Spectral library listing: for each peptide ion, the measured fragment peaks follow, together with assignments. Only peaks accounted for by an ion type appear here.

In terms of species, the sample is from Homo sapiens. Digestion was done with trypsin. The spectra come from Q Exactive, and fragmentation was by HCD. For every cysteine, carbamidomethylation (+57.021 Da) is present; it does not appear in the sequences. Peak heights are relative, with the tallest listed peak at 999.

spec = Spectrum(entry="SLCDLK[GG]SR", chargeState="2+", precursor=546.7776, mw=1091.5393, mz_values=[173.1289,892.4327,133.0435,732.4021,617.3747,201.1237,504.2903,262.1515,276.0655,175.1193,446.7204,437.7143,389.1499,361.1549,875.4105,183.1134,158.0930,874.4250], intensity_values=[999,484,314,291,268,203,197,166,146,137,97,48,41,41,30,29,24,22], label=["a2","y6","immonium C(cam)","y5","y4","b2","y3","y2","int. CD","y1","y6²⁺","y6-H2O²⁺","int. LCD","b3","y6-NH3","b2-H2O","y1-NH3","y6-H2O"])
ID confidence: secure

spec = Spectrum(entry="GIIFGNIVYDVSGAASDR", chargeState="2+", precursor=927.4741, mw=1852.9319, mz_values=[1139.5370,1040.4674,175.1194,120.0815,284.1976,762.3759,136.0762,663.3077,171.1134,585.3055,877.4044,143.1184,319.1410,1423.6846,432.2260,576.2767,233.1657,1252.6235,698.3912,448.2169,285.1564,261.1599,200.1399,377.1797,228.1351], intensity_values=[999,773,661,630,556,495,427,422,392,388,358,321,272,226,215,209,187,177,166,162,155,139,128,123,113], label=["y11","y10","y1","immonium F","b3","y8","immonium Y","y7","b2","b6-NH3","y9","a2","int. FGN","y14","int. IFGN","y6","int. IF-CO","y12","b7-NH3","y4","int. GNI","int. IF","int. NI-CO","y3","int. NI"])
ID confidence: secure

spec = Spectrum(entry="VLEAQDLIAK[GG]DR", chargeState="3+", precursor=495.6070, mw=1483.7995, mz_values=[603.3229,185.1653,716.4077,175.1193,213.1601,532.2859,290.1465,944.5194,101.0717,315.1303,829.4928,656.3265,243.1344,244.0931,102.0557,342.2030,215.1395,200.1032], intensity_values=[999,727,490,384,285,279,150,141,129,124,109,106,105,102,97,93,86,85], label=["y4","a2","y5","y1","b2","y3","y2","y7","immonium Q","int. AQD","y6","b6","int. LE","int. QD","immonium E","b3","int. LE-CO","int. AQ"])
ID confidence: secure

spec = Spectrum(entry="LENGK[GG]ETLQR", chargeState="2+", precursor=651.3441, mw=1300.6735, mz_values=[646.3539,215.1395,243.1344,517.3109,175.1193,1059.5570,945.5139,303.1781,473.2604,416.2635,530.2830,888.4923,1042.5309,585.8030,444.7498,414.2104,521.7695,628.3427,464.7474,642.8345,357.1766,226.0827,286.1515,586.2948,102.0556,1188.6024,244.0931], intensity_values=[999,986,726,655,582,515,480,462,324,298,200,181,160,151,135,125,116,115,108,102,89,82,77,74,72,60,57], label=["y5","a2","b2","y4","y1","y8","y7","y2","y7²⁺","y3","y8²⁺","y6","y8-NH3","y9-H2O²⁺","y6²⁺","int. NGK[GG]","y8-NH3²⁺","y5-H2O","y7-NH3²⁺","parent-NH3²⁺","b3","int. EN-H2O","y2-NH3","y9-NH3²⁺","immonium E","y9","int. EN"])
ID confidence: secure